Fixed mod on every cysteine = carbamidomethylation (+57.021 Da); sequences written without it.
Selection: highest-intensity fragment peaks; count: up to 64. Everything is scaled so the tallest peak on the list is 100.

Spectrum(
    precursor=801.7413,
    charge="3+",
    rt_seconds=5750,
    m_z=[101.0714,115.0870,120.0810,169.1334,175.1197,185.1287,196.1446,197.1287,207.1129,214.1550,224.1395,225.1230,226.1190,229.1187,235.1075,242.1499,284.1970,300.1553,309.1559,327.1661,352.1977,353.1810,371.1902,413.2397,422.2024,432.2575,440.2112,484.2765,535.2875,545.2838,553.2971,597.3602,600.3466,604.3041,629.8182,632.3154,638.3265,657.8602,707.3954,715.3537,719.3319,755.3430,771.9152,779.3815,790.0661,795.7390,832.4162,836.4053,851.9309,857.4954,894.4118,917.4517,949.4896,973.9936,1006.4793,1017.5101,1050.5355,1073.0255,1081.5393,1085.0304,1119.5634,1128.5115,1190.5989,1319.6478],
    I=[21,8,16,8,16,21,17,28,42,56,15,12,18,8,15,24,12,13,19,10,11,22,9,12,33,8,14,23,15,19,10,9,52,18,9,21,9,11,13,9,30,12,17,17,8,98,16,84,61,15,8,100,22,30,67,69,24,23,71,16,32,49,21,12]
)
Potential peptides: {"QIQSLMCEVDGLRGTNEALLR": "99%"}
Precursor mass error: -1.1 ppm | Matched intensity: 47% | Bonds covered: 10 of 20 | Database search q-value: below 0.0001 | Protein match: Peripherin (Prph, G3X981) | Species: Mus musculus | Measured neutral mass: 2402.202 Da
Assignments: y16++ (917.45); prec-H2O+++ (795.74); y19++ (1081.54); y18++ (1017.51); y15++ (851.93); a2 (214.16); y11++ (600.35); y17++ (973.99); b2 (242.15); y19-NH3++ (1073.03); b3-NH3 (353.18); a1 (101.07); y14++ (771.92); y1 (175.12); b2-H2O (224.14); b4-NH3 (440.21); y13++ (707.40); b2-NH3 (225.12); b3-H2O (352.20); y12++ (657.86); b5-NH3 (553.30); int. EV (229.12)
Probably co-isolated: LAVEALSSLDGDLSGR, 2+, precursor 801.92. Ions: b2 (185.13); b3 (284.20); b4 (413.24); y4 (432.26); b5 (484.28); b6 (597.36); y6 (604.30); y7 (719.33); y8 (832.42); y10 (1006.48); y11 (1119.56); y12 (1190.60); y13 (1319.65)

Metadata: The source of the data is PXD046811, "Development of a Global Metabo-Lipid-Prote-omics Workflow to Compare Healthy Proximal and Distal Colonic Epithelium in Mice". Organism of origin: Mus musculus. The sample: genotype: wild type; health: healthy. Protease for the digest: trypsin. MS2 spectra: HCD, acquired on Q Exactive HF-X.